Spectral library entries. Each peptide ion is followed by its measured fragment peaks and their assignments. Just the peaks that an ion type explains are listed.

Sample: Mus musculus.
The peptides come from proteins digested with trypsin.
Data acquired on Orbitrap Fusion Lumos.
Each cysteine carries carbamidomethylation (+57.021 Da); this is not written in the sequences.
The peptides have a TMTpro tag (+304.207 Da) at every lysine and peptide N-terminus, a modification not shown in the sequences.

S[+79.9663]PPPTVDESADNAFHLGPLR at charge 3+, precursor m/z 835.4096
110.071	0.428 (imm. H)
120.080	0.344 (imm. F)
175.119	0.491 (y1)
181.097	0.151 (int PT-H2O)
199.107	0.177 (int PT)
245.076	0.219 (int DE)
268.165	0.127 (int LGP)
285.135	0.168 (int FH)
305.214	0.362 (whole tag)
346.714	0.152 (y6++)
385.256	0.192 (y3)
425.251	0.165 (y4-NH3)
442.277	1.000 (y4)
471.288	0.393 (b2-H3PO4)
472.213	0.139 (b1)
510.256	0.159 (int PPTVD)
555.361	0.736 (y5)
568.341	0.320 (b3-H3PO4)
692.420	0.666 (y6)
766.442	0.512 (b5-H3PO4)
839.488	0.589 (y7)
846.408	0.143 (b5-H2O)
865.509	0.161 (b6-H3PO4)
910.526	0.456 (y8)
980.537	0.428 (b7-H3PO4)
1024.569	0.671 (y9)
1139.597	0.579 (y10)
1210.634	0.528 (y11)
1297.664	0.559 (y12)
1408.690	0.130 (y13-H2O)
1426.708	0.335 (y13)
1541.735	0.567 (y14)
1838.904	0.152 (y17)
1935.957	0.612 (y18)
Match confidence: 0.99

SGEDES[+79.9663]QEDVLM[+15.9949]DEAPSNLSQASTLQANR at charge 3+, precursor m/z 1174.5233
158.092	0.076 (y1-NH3)
175.119	0.202 (y1)
242.149	0.061 (int LQ)
261.126	0.063 (int LM[+15.9949])
263.069	0.147 (int M[+15.9949]D)
272.135	0.088 (y2-NH3)
281.124	0.102 (int PSN-H2O)
289.161	0.104 (y2)
299.134	0.249 (int PSN)
305.214	0.137 (whole tag)
360.198	0.212 (y3)
370.170	0.060 (int APSN)
376.153	0.125 (int LM[+15.9949]D)
392.112	0.141 (int M[+15.9949]DE)
392.246	0.166 (b1)
412.218	0.139 (int PSNL)
471.231	0.067 (y4-NH3)
488.257	0.294 (y4)
578.310	0.262 (b3)
601.341	0.150 (y5)
693.336	0.410 (b4)
702.387	0.119 (y6)
789.420	0.384 (y7)
822.379	0.215 (b5)
860.456	0.402 (y8)
891.401	0.154 (b6-H3PO4)
988.515	0.196 (y9)
1019.458	0.360 (b7-H3PO4)
1075.548	0.613 (y10)
1148.501	0.154 (b8-H3PO4)
1188.633	0.205 (y11)
1263.528	0.975 (b9-H3PO4)
1302.673	0.086 (y12)
1361.501	0.121 (b9)
1362.595	0.262 (b10-H3PO4)
1389.702	0.104 (y13)
1460.581	0.067 (b10)
1468.735	0.167 (y14-H2O)
1475.679	0.106 (b11-H3PO4)
1486.757	1.000 (y14)
1557.793	0.173 (y15)
Match confidence: 0.99